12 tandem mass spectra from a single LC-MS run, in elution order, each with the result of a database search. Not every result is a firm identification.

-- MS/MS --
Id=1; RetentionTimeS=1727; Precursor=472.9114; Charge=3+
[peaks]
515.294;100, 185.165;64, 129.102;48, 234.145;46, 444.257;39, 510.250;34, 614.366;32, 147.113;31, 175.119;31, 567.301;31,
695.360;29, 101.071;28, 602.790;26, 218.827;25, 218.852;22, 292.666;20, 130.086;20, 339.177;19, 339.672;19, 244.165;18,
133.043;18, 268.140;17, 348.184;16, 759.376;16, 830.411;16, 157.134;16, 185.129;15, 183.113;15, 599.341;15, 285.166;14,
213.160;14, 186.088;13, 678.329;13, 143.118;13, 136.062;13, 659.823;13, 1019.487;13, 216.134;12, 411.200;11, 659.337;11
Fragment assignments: y1 147.113, y2 234.145, y8 1019.487, y8++ 510.250, y10++ 602.790, y11++ 659.337, b2 213.160, y1-H2O 129.102, y1-NH3 130.086, y2-H2O 216.134, a2 185.165, immonium Q 101.071
Candidate: VLGQPHH(+57.02)ELDSK [0.15] / VLGQPH(+57.02)HELDSK [0.15] / VLGQPHHE(+57.02)LDSK [0.05]
Localization is not certain.
Neutral mass: 1415.712 Da

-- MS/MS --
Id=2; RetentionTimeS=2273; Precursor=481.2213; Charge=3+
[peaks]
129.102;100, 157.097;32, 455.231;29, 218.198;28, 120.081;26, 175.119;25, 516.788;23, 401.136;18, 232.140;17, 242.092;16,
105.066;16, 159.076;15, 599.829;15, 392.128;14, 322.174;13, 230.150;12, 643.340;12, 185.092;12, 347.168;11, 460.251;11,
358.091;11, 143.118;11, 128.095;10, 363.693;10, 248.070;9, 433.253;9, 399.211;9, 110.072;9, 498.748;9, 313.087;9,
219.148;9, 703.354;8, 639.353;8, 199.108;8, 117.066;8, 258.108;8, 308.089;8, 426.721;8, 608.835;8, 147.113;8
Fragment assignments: y1 175.119, y3 399.211, y7++ 455.231, y8++ 498.748, b2 248.070, immonium H 110.072
Candidate: SC(+57.02)TPSPD(+57.02)QISHR [0.30]
Neutral mass: 1440.642 Da

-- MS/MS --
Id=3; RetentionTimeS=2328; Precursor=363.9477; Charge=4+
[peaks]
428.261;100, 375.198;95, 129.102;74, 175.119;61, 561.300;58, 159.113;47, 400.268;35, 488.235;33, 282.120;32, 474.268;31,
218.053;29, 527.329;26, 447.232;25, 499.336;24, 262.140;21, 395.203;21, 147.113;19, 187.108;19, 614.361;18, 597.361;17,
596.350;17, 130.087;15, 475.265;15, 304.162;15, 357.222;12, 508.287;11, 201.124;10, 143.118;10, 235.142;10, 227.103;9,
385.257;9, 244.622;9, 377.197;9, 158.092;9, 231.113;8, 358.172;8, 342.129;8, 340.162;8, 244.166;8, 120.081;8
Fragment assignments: no ion series assigned
Candidate: unassigned
Neutral mass: 1451.762 Da

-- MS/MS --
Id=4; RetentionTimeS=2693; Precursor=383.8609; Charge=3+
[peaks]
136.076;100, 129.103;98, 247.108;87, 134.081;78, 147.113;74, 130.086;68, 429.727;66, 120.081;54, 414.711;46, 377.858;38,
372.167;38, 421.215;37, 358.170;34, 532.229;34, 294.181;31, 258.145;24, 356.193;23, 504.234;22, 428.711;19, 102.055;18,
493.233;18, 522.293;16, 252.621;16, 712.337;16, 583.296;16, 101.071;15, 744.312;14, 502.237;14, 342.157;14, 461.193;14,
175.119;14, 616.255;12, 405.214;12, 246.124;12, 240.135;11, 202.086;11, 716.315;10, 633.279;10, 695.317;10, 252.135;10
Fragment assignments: y1 147.113, y5++ 356.193, y6++ 429.727, b4 633.279, b7++ 502.237, y1-H2O 129.103, y1-NH3 130.086, y2-H2O 258.145, y6-NH3++ 421.215, b4-NH3 616.255, b5-NH3 744.312, b5-H2O++ 372.167, b6-H2O++ 428.711, b7-H2O++ 493.233, a1 101.071, precursor-H2O+++ 377.858, internal FH(+57.02) 342.157, internal FH(+57.02)QL 583.296, immonium E 102.055, immonium F 120.081, immonium Y 136.076
Candidate: QYFH(+57.02)QLEK [0.90]
Formula: C53H76N14O15; Monoisotopic mass: 1148.5615 Da; Protein's organism: Homo sapiens; Neutral mass: 1148.561 Da; Residues whose order the peaks leave open: Q1-Y2, Q5-E7

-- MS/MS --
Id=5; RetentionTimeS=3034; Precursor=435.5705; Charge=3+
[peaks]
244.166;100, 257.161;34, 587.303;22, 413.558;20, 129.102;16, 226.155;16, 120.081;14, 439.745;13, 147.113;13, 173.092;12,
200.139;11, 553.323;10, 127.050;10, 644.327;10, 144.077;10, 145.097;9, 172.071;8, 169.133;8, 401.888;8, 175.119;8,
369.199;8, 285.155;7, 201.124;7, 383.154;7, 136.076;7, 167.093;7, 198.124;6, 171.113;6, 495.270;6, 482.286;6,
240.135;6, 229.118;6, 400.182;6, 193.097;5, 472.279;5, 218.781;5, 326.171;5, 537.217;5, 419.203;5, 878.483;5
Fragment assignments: y1 175.119, y2 369.199, y3 482.286, y4 553.323, y7 878.483, y7++ 439.745, y10+++ 401.888, a2 171.113
Candidate: TPVEPEVAIH(+57.02)R [0.40]
Neutral mass: 1303.690 Da

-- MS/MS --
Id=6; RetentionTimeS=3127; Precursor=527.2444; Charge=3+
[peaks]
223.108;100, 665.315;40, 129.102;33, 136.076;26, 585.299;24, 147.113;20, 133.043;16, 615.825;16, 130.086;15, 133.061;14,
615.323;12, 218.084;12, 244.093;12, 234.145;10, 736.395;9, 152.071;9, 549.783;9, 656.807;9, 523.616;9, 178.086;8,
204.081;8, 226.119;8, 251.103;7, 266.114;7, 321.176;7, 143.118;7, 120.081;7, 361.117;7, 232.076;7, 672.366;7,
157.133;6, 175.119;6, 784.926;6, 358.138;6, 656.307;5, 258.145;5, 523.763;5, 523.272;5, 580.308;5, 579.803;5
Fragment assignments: y1 133.061, y10++ 549.783, y11++ 585.299, y12++ 665.315, b2 251.103, y12-H2O++ 656.307, y12-NH3++ 656.807, a2 223.108, internal C(+57.02)A-CO 204.081, internal C(+57.02)A 232.076, internal C(+57.02)AE 361.117, immonium C(cam) 133.043, immonium Y 136.076
Candidate: SYC(+57.02)AEIAHNVSSKN [0.65]
Neutral mass: 1578.711 Da

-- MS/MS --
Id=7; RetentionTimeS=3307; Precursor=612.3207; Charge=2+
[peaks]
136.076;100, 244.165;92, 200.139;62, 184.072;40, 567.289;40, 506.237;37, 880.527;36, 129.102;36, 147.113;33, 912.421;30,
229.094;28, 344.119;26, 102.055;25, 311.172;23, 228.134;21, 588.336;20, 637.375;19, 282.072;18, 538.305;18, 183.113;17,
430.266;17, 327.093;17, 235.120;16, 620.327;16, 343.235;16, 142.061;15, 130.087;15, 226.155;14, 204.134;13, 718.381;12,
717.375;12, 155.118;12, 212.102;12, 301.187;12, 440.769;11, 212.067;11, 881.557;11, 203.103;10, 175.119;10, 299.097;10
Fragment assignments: y1 147.113, y2 244.165, y3 343.235, y8 880.527, y8++ 440.769, b2 229.094, b3 344.119, y1-H2O 129.102, y1-NH3 130.087, y2-H2O 226.155, b2-NH3 212.067, b3-NH3 327.093, internal PNV 311.172
Candidate: (+57.02)-GNDPNVNIVPK [0.60]
Neutral mass: 1222.627 Da

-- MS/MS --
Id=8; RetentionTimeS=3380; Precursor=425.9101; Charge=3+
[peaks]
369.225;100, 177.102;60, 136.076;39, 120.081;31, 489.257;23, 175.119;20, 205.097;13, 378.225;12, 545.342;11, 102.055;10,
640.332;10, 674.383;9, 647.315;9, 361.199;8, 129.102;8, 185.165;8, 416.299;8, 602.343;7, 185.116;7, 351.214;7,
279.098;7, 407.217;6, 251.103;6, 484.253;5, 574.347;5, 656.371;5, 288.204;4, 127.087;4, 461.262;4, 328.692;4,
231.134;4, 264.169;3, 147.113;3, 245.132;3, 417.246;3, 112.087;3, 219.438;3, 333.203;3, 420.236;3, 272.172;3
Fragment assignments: y1 147.113, y3 416.299, y4 545.342, y5 674.383, b2 361.199, b3 489.257, b3++ 245.132, b4 602.343, y1-H2O 129.102, y4-H2O++ 264.169, y5-H2O 656.371, y5-H2O++ 328.692, a2 333.203, a3 461.262, a4 574.347, precursor-NH3+++ 420.236, immonium E 102.055, immonium R-NH3 112.087, immonium F 120.081
Candidate: (+57.02)-RFQLEELRK [0.60]
Neutral mass: 1274.708 Da

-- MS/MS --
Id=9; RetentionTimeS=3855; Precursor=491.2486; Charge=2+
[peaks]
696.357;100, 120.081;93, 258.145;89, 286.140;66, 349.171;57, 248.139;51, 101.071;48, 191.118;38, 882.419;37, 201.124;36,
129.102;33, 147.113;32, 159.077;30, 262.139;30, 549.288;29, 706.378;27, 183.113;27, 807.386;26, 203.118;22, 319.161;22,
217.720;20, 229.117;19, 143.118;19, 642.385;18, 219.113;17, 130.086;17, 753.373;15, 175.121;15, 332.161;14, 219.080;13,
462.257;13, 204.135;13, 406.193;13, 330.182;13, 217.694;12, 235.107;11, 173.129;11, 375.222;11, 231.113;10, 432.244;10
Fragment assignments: y1 147.113, y2 262.139, y3 349.171, y4 462.257, y5 549.288, y6 696.357, y7 882.419, b2 286.140, y1-H2O 129.102, y1-NH3 130.086, a2 258.145, internal SI-CO 173.129, internal SI-H2O 183.113, internal SI 201.124, internal FS 235.107, immonium F 120.081
Candidate: VE(+57.02)FSISDK [0.60] / (+57.02)-VEFSISDK [0.15]
Localization is not certain.
Neutral mass: 980.483 Da

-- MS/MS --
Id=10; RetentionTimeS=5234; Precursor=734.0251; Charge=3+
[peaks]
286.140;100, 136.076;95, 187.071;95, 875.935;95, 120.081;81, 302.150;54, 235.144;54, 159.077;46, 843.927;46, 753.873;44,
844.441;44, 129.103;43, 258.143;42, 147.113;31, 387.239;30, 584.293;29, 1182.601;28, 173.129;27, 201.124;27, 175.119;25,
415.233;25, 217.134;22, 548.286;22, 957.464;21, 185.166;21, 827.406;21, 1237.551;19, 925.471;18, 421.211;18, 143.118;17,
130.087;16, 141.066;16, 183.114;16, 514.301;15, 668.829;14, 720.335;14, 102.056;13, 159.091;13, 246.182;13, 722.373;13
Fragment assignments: y1 147.113, y4 548.286, y6 720.335, y14++ 753.873, y15++ 827.406, y16++ 875.935, y17++ 957.464, b2 187.071, b3 286.140, y1-H2O 129.103, y1-NH3 130.087, y17-CH4SO++ 925.471, a2 159.077, a3 258.143, internal PFG 302.150, internal PFGI 415.233, internal PFGIV 514.301, immonium E 102.056, immonium F 120.081, immonium Y 136.076
Candidate: GEVYPFGIVGM(+15.99)ANKGDC(+57.02)LQK via the M+1 peak [0.99]
Formula: C96H151N25O30S2; Monoisotopic mass: 2198.0500 Da; Protein's organism: Homo sapiens; Neutral mass: 2199.053 Da (M+1 peak); Residues whose order the peaks leave open: G1-E2, G7-K14, G15-D16, C17-Q19

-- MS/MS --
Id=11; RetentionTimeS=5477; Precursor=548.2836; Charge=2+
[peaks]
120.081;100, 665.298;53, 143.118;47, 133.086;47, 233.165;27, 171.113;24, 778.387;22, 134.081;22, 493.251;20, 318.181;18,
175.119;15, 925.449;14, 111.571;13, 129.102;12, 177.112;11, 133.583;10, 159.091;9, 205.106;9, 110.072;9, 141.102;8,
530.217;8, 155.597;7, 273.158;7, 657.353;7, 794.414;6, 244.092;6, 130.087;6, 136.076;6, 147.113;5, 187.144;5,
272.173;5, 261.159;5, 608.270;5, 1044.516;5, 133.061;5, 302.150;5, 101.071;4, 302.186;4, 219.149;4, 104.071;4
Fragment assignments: y1 175.119, y3 493.251, y4 608.270, y5 665.298, y6 778.387, y7 925.449, b2 171.113, b3 318.181, a2 143.118, internal IF-CO 233.165, internal DQ 244.092, internal IF 261.159, immonium Q 101.071, immonium F 120.081, immonium W 159.091
Candidate: GIFLGDQW(+3.99)R [0.90]
Formula: C50H74N14O14; Monoisotopic mass: 1094.5509 Da; Protein's organism: Homo sapiens; Neutral mass: 1094.553 Da; Residues whose order the peaks leave open: G1-I2, Q7-W8

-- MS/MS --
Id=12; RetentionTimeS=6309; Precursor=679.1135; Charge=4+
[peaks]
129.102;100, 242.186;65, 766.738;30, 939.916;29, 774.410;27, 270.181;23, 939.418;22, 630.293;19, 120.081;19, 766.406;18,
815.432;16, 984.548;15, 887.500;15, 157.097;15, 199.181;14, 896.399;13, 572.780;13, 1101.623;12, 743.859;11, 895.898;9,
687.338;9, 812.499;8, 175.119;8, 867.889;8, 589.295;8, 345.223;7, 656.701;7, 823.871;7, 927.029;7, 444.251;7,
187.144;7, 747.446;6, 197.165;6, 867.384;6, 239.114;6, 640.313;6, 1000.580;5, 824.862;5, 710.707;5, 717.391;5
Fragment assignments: y1 175.119, y3 345.223, y5 589.295, y6 717.391, y7 774.410, y8 887.500, y8++ 444.251, y9 1000.580, y10 1101.623, y21+++ 766.406, y22+++ 815.432, b1 157.097, b2 270.181, a1 129.102, a2 242.186, immonium F 120.081, y21+++ isotope 766.738
Candidate: (+57.02)-VIFPAAEDKDQDLITIIGKEDAVR [0.40]
Neutral mass: 2712.425 Da

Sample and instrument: This one is from Homo sapiens. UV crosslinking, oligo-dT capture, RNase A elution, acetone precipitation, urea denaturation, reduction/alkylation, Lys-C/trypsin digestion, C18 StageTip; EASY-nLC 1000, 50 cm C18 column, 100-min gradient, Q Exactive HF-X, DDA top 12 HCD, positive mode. Sample conditions: material: CD4+ T helper cells (TH0 culture); treatment: UV crosslinking; extract: oligo-dT RNA interactome capture eluate, RNase treated. Digestion: trypsin. Precursors were fragmented using HCD.